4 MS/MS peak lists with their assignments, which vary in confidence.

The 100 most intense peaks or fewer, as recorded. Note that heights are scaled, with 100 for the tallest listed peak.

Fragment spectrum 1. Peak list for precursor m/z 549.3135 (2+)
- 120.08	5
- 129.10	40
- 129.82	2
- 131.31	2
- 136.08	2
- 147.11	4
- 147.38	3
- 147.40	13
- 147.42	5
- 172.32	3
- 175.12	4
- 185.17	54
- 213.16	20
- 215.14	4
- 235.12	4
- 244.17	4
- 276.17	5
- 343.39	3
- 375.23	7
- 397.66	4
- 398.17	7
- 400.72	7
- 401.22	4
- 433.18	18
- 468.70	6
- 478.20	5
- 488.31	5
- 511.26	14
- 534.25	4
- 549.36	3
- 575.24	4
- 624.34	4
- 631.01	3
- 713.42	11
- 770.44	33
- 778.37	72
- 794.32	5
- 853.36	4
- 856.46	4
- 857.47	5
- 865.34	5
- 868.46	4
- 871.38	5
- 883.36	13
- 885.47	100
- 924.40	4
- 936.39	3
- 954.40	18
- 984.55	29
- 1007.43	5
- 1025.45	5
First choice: unknown

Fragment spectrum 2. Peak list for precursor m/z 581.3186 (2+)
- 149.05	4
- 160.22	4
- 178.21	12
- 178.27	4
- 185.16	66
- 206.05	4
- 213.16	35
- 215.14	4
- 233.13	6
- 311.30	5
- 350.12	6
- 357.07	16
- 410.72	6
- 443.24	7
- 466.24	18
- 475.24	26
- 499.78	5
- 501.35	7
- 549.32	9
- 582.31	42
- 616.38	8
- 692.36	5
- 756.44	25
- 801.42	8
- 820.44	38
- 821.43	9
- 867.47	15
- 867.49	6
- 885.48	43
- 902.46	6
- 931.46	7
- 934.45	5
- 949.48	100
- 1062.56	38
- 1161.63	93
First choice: VLEGM[+15.9949]DVVRK (0.85)
Calculated monoisotopic mass: 1160.6223 Da
Source protein: Peptidyl-prolyl cis-trans isomerase (LOC113507560, A0A7E5X1C1)
Peak annotations: y4 (501.35), y5 (616.38), y7 (820.44), y7++ (410.72), y8 (949.48), y8++ (475.24), y9 (1062.56), b2 (213.16), y7-CH4SO (756.44), y8-CH4SO (885.48), y8-H2O (931.46), y8-CH4SO++ (443.24), y8-H2O++ (466.24), a2 (185.16), p-CH4SO++ (549.32), p (1161.63)

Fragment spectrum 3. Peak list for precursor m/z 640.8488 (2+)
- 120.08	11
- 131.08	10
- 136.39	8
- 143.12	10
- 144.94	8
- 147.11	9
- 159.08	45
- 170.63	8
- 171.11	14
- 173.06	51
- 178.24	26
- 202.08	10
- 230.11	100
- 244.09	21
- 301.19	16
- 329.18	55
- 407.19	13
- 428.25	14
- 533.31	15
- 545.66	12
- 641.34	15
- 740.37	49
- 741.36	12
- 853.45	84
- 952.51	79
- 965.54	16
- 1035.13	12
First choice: SAAVVIGYIMEK (0.95)
Calculated monoisotopic mass: 1279.6846 Da
Source protein: Dual specificity protein phosphatase MPK-4-like (LOC113493684, A0A7E5VGZ2)
Peak annotations: y1 (147.11), y3 (407.19), y6 (740.37), y7 (853.45), y8 (952.51), b2 (159.08), b3 (230.11), b4 (329.18), b5 (428.25), a2 (131.08), a4 (301.19), int AV-CO (143.12), int AV (171.11)

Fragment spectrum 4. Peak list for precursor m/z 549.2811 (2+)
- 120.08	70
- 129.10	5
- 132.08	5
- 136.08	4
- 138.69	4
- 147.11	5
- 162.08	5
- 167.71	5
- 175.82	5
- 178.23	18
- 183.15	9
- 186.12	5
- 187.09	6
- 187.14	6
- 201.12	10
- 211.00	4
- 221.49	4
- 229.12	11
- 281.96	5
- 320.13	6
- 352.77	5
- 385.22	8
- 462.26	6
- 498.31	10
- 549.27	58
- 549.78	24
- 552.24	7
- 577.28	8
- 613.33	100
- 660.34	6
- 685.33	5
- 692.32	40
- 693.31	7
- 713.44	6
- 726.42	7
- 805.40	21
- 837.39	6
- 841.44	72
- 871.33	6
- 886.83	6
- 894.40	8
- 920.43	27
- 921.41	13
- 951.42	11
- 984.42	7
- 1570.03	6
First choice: unidentified

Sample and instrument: Species in the dataset: Spodoptera frugiperda and Trichoplusia ni. For digestion, trypsin was used. Multiply charged fragments may be listed at their singly charged m/z, since the data were charge-deconvoluted.